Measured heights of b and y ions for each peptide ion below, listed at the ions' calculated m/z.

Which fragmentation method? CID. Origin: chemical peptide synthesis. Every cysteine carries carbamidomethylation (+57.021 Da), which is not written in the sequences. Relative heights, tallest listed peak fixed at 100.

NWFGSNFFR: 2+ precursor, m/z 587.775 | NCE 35
<peaks>
[175.119, 2.2] [y1]
[292.153, 0.1] [y4 2+]
[301.130, 34.0] [b2]
[322.187, 5.7] [y2]
[364.180, 0.5] [y6 2+]
[437.714, 1.4] [y7 2+]
[448.198, 24.1] [b3]
[469.256, 3.1] [y3]
[505.219, 3.6] [b4]
[530.754, 9.3] [y8 2+]
[583.299, 2.3] [y4]
[670.331, 6.0] [y5]
[706.294, 0.8] [b6]
[727.352, 50.0] [y6]
[853.363, 2.2] [b7]
[874.421, 100.0] [y7]
[1000.431, 2.5] [b8]
[1060.500, 0.1] [y8]
</peaks>

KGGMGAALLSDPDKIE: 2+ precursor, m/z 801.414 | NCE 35
<peaks>
[243.145, 0.2] [b3]
[261.145, 1.3] [y2]
[374.186, 1.7] [b4]
[389.239, 5.6] [y3]
[400.228, 0.4] [b9 2+]
[431.207, 0.9] [b5]
[501.258, 0.6] [b11 2+]
[502.244, 4.9] [b6]
[504.266, 0.9] [y4]
[515.277, 0.4] [y9 2+]
[549.784, 0.4] [b12 2+]
[573.281, 6.0] [b7]
[586.314, 0.4] [y11 2+]
[601.319, 45.1] [y5]
[607.298, 0.6] [b13 2+]
[614.825, 0.8] [y12 2+]
[671.345, 9.5] [b14 2+]
[680.345, 0.5] [y13 2+]
[686.365, 14.7] [b8]
[708.856, 0.5] [y14 2+]
[716.346, 3.7] [y6]
[727.887, 74.5] [b15 2+]
[737.366, 2.3] [y15 2+]
[803.378, 0.2] [y7]
[886.482, 8.8] [b10]
[916.462, 6.7] [y8]
[1001.508, 100.0] [b11]
[1029.546, 4.6] [y9]
[1098.561, 1.0] [b12]
[1100.583, 3.5] [y10]
[1171.620, 1.2] [y11]
[1213.588, 16.9] [b13]
[1228.642, 2.9] [y12]
[1341.683, 5.1] [b14]
[1359.682, 0.4] [y13]
[1416.704, 1.5] [y14]
[1454.767, 0.2] [b15]
[1473.725, 5.6] [y15]
</peaks>

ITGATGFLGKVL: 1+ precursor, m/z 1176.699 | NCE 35
<peaks>
[343.198, 0.2] [b4]
[359.265, 0.2] [y3]
[416.287, 1.6] [y4]
[444.245, 0.5] [b5]
[501.267, 0.6] [b6]
[529.371, 4.3] [y5]
[648.335, 5.2] [b7]
[676.439, 1.3] [y6]
[733.461, 6.1] [y7]
[761.419, 8.5] [b8]
[818.441, 4.4] [b9]
[834.508, 3.5] [y8]
[905.545, 1.0] [y9]
[946.536, 23.8] [b10]
[962.567, 8.5] [y10]
[1045.604, 100.0] [b11]
[1063.615, 3.4] [y11]
</peaks>

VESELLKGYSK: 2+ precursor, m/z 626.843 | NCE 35
<peaks>
[229.118, 11.5] [b2]
[234.145, 5.5] [y2]
[316.150, 3.3] [b3]
[348.208, 0.2] [y6 2+]
[397.208, 2.7] [y3]
[400.232, 1.0] [b7 2+]
[404.750, 4.2] [y7 2+]
[445.193, 3.1] [b4]
[454.230, 31.3] [y4]
[469.271, 1.8] [y8 2+]
[510.274, 0.4] [b9 2+]
[512.787, 100.0] [y9 2+]
[558.277, 4.9] [b5]
[577.309, 28.9] [y10 2+]
[582.325, 27.6] [y5]
[671.361, 6.9] [b6]
[695.409, 31.4] [y6]
[799.456, 1.8] [b7]
[808.493, 26.3] [y7]
[856.477, 2.7] [b8]
[937.535, 9.1] [y8]
[1019.541, 9.4] [b9]
[1024.567, 55.3] [y9]
[1106.573, 5.9] [b10]
[1153.610, 3.0] [y10]
</peaks>

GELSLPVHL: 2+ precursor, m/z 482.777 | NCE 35
<peaks>
[187.071, 10.6] [b2]
[233.145, 0.4] [y4 2+]
[269.161, 3.5] [y2]
[300.155, 19.1] [b3]
[368.229, 2.9] [y3]
[387.187, 11.3] [b4]
[389.745, 25.3] [y7 2+]
[417.229, 19.3] [b8 2+]
[454.266, 21.0] [y8 2+]
[465.282, 100.0] [y4]
[500.271, 27.5] [b5]
[578.366, 15.5] [y5]
[597.324, 0.3] [b6]
[665.398, 34.1] [y6]
[696.393, 1.3] [b7]
[778.482, 19.0] [y7]
[833.452, 5.3] [b8]
</peaks>

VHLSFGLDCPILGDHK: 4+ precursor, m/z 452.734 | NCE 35
<peaks>
[147.113, 0.4] [y1]
[152.745, 0.1] [y4 3+]
[190.440, 0.1] [y5 3+]
[200.103, 0.2] [y3 2+]
[228.134, 0.4] [y6 3+]
[228.614, 0.4] [y4 2+]
[237.135, 1.2] [b2]
[260.485, 0.3] [y7 3+]
[284.172, 3.1] [y2]
[285.156, 1.4] [y5 2+]
[292.663, 4.0] [b5 2+]
[313.829, 0.7] [y8 3+]
[321.174, 10.3] [b6 2+]
[350.219, 1.5] [b3]
[352.171, 18.9] [y9 3+]
[377.716, 38.4] [b7 2+]
[389.866, 32.8] [y10 3+]
[390.224, 32.8] [y7 2+]
[399.199, 0.7] [y3]
[408.873, 48.5] [y11 3+]
[435.229, 14.0] [b8 2+]
[437.251, 7.0] [b4]
[456.220, 0.3] [y4]
[457.896, 0.3] [y12 3+]
[470.239, 23.9] [y8 2+]
[486.906, 1.1] [y13 3+]
[515.245, 1.6] [b9 2+]
[524.601, 0.9] [y14 3+]
[527.753, 100.0] [y9 2+]
[554.608, 1.4] [b15 3+]
[563.771, 0.6] [b10 2+]
[569.304, 3.6] [y5]
[570.287, 1.7] [y15 3+]
[584.295, 50.1] [y10 2+]
[584.319, 50.1] [b5]
[612.806, 34.7] [y11 2+]
[620.313, 1.6] [b11 2+]
[641.341, 28.1] [b6]
[676.855, 0.2] [b12 2+]
[682.388, 0.2] [y6]
[686.340, 0.9] [y12 2+]
[705.366, 1.5] [b13 2+]
[729.856, 0.2] [y13 2+]
[754.425, 4.0] [b7]
[762.879, 0.1] [b14 2+]
[779.441, 1.6] [y7]
[831.409, 0.1] [b15 2+]
[869.452, 0.2] [b8]
[939.472, 0.1] [y8]
[1029.482, 0.1] [b9]
</peaks>

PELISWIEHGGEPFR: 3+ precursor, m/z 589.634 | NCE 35
<peaks>
[175.119, 1.3] [y1]
[210.124, 0.2] [y3 2+]
[227.103, 35.8] [b2]
[303.156, 0.1] [y5 2+]
[322.187, 0.8] [y2]
[331.666, 0.2] [y6 2+]
[340.187, 27.1] [b3]
[400.196, 23.7] [y7 2+]
[419.240, 18.1] [y3]
[453.271, 9.4] [b4]
[464.717, 4.8] [y8 2+]
[521.259, 13.2] [y9 2+]
[540.303, 3.0] [b5]
[548.283, 1.6] [y4]
[553.287, 12.4] [b9 2+]
[581.798, 4.8] [b10 2+]
[605.304, 9.3] [y5]
[610.309, 0.7] [b11 2+]
[614.299, 10.1] [y10 2+]
[657.815, 50.9] [y11 2+]
[662.326, 31.7] [y6]
[674.830, 9.5] [b12 2+]
[714.357, 43.9] [y12 2+]
[723.357, 1.8] [b13 2+]
[726.382, 4.0] [b6]
[770.899, 100.0] [y13 2+]
[796.891, 1.3] [b14 2+]
[799.385, 12.8] [y7]
[839.466, 1.7] [b7]
[928.427, 9.2] [y8]
[968.509, 3.2] [b8]
[1041.511, 4.3] [y9]
[1105.568, 0.1] [b9]
[1162.589, 0.1] [b10]
[1219.611, 0.1] [b11]
[1227.591, 0.5] [y10]
[1314.623, 1.3] [y11]
[1348.653, 0.3] [b12]
[1427.707, 0.1] [y12]
</peaks>

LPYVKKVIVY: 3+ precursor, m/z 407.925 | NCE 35
<peaks>
[182.081, 11.3] [y1]
[211.144, 1.8] [b2]
[281.150, 1.3] [y2]
[301.189, 0.1] [b5 2+]
[311.202, 0.2] [y5 2+]
[365.237, 0.2] [b6 2+]
[374.207, 0.6] [b3]
[375.250, 0.3] [y6 2+]
[414.771, 1.2] [b7 2+]
[424.784, 0.2] [y7 2+]
[471.313, 2.8] [b8 2+]
[473.276, 1.0] [b4]
[493.302, 0.1] [y4]
[506.315, 6.9] [y8 2+]
[520.847, 45.8] [b9 2+]
[554.842, 100.0] [y9 2+]
[601.371, 0.2] [b5]
[621.397, 0.4] [y5]
[729.466, 0.1] [b6]
[749.492, 0.3] [y6]
[828.534, 0.7] [b7]
[848.560, 0.3] [y7]
[941.618, 0.1] [b8]
[1011.624, 0.1] [y8]
</peaks>

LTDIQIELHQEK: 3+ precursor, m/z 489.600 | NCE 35
<peaks>
[147.113, 0.1] [y1]
[202.611, 0.1] [y3 2+]
[215.139, 6.4] [b2]
[271.140, 0.2] [y4 2+]
[276.155, 0.2] [y2]
[327.682, 1.2] [y5 2+]
[330.166, 0.9] [b3]
[392.203, 0.4] [y6 2+]
[404.214, 0.4] [y3]
[443.250, 0.7] [b4]
[448.745, 2.3] [y7 2+]
[512.775, 4.2] [y8 2+]
[532.293, 0.1] [b9 2+]
[541.273, 1.4] [y4]
[569.317, 6.8] [y9 2+]
[571.309, 0.7] [b5]
[596.322, 0.1] [b10 2+]
[626.830, 100.0] [y10 2+]
[654.357, 0.8] [y5]
[660.843, 0.7] [b11 2+]
[677.354, 40.3] [y11 2+]
[684.393, 0.5] [b6]
[783.400, 1.0] [y6]
[813.435, 0.6] [b7]
[896.484, 0.6] [y7]
[926.519, 0.1] [b8]
[1024.542, 0.2] [y8]
</peaks>

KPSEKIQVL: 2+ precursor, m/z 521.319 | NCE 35
<peaks>
[226.155, 18.4] [b2]
[231.170, 10.1] [y2]
[285.666, 1.4] [b5 2+]
[300.708, 0.1] [y5 2+]
[313.187, 1.0] [b3]
[342.208, 5.6] [b6 2+]
[359.229, 3.2] [y3]
[365.229, 0.2] [y6 2+]
[406.237, 6.1] [b7 2+]
[408.745, 0.7] [y7 2+]
[442.230, 60.8] [b4]
[455.771, 100.0] [b8 2+]
[457.271, 33.5] [y8 2+]
[472.313, 1.6] [y4]
[570.325, 5.8] [b5]
[600.408, 3.5] [y5]
[683.409, 13.9] [b6]
[729.451, 5.0] [y6]
[811.467, 20.7] [b7]
[816.483, 18.4] [y7]
[910.536, 2.4] [b8]
[913.535, 48.5] [y8]
</peaks>

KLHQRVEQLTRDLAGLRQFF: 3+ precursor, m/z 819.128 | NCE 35
<peaks>
[242.186, 0.9] [b2]
[254.156, 0.4] [b4 2+]
[299.161, 0.8] [y4 2+]
[313.155, 3.9] [y2]
[332.206, 0.5] [b5 2+]
[379.245, 2.4] [b3]
[384.214, 0.7] [y6 2+]
[441.213, 1.2] [y3]
[446.262, 2.5] [b7 2+]
[476.274, 1.3] [y8 2+]
[507.304, 1.6] [b4]
[510.291, 2.7] [b8 2+]
[566.833, 5.3] [b9 2+]
[597.314, 5.7] [y4]
[611.838, 4.6] [y10 2+]
[617.357, 8.4] [b10 2+]
[662.362, 8.1] [y11 2+]
[663.405, 11.0] [b5]
[695.407, 19.5] [b11 2+]
[710.398, 7.6] [y5]
[718.904, 14.2] [y12 2+]
[752.921, 100.0] [b12 2+]
[762.473, 8.9] [b6]
[767.420, 15.9] [y6]
[782.933, 56.8] [y13 2+]
[809.463, 9.3] [b13 2+]
[838.457, 18.9] [y7]
[844.981, 10.1] [b14 2+]
[847.455, 7.6] [y14 2+]
[873.492, 15.9] [b15 2+]
[891.516, 31.7] [b7]
[896.989, 10.2] [y15 2+]
[930.034, 12.2] [b16 2+]
[951.541, 55.0] [y8]
[1008.085, 12.6] [b17 2+]
[1019.574, 4.5] [b8]
[1039.069, 4.0] [y17 2+]
[1066.568, 19.9] [y9]
[1072.114, 2.3] [b18 2+]
[1107.598, 4.9] [y18 2+]
[1132.659, 3.4] [b9]
[1145.648, 9.3] [b19 2+]
[1222.669, 1.0] [y10]
[1233.706, 1.0] [b10]
[1323.717, 0.9] [y11]
[1389.807, 0.2] [b11]
[1436.801, 0.3] [y12]
[1504.834, 0.2] [b12]
[1564.859, 0.3] [y13]
[1688.955, 0.1] [b14]
[1693.902, 0.1] [y14]
[1859.061, 0.2] [b16]
</peaks>